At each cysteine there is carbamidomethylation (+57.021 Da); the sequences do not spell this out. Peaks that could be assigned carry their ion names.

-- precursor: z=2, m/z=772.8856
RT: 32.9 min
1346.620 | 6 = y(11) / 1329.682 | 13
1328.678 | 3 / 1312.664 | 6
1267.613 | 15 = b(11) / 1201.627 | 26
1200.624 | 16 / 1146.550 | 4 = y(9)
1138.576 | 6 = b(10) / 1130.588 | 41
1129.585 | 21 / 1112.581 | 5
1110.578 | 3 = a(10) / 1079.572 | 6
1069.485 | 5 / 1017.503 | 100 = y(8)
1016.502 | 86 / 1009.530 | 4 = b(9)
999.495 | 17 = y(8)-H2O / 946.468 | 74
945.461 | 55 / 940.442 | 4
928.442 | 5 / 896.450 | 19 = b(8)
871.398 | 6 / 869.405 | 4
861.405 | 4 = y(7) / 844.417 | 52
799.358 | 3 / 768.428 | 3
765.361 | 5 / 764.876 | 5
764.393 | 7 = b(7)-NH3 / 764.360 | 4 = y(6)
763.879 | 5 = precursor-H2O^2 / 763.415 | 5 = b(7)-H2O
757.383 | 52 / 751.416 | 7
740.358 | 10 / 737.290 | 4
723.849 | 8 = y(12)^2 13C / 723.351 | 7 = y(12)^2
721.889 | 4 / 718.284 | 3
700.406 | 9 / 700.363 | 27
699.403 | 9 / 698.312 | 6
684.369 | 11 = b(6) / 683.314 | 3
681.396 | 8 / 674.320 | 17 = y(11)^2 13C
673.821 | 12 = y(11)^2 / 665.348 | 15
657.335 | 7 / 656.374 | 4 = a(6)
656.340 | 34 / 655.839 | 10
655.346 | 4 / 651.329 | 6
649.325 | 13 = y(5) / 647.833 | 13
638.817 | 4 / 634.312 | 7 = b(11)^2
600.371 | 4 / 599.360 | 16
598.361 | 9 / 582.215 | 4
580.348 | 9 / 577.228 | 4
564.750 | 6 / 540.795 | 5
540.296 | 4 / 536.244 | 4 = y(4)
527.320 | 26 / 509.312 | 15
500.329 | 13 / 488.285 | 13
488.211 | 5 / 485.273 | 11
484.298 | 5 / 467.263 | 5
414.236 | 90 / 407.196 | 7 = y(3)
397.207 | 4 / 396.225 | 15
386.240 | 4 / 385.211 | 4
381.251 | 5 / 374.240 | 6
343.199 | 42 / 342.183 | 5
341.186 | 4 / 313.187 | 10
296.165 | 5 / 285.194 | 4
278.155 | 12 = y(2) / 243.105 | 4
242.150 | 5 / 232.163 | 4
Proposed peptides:
1) VVAEERPDLEEMK (high)
Modifications: none
Elemental formula: C65H109N17O24S
Precursor error: +0.9 ppm
Bonds covered: 10 of 12
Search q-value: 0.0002
Order not fixed by the main ion series: A3-E4, M12-K13
Probable second peptide in the scan: TIQAIATSGPDNQVK (2+), giving b(3) 343.199, y(3) 374.240, b(4) 414.236, y(4) 488.285, b(5) 527.320, b(6) 598.361, b(7) 699.403, y(6) 700.363, y(7) 757.383, y(8) 844.417, y(9) 945.461, y(10) 1016.502, y(11) 1129.585, y(12) 1200.624, y(13) 1328.678

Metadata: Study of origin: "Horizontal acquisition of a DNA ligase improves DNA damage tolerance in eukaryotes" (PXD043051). Organism: Adineta vaga. Recorded for this sample: material: whole animal soluble protein extract. The proteins were cleaved with trypsin. The data come from timsTOF Pro.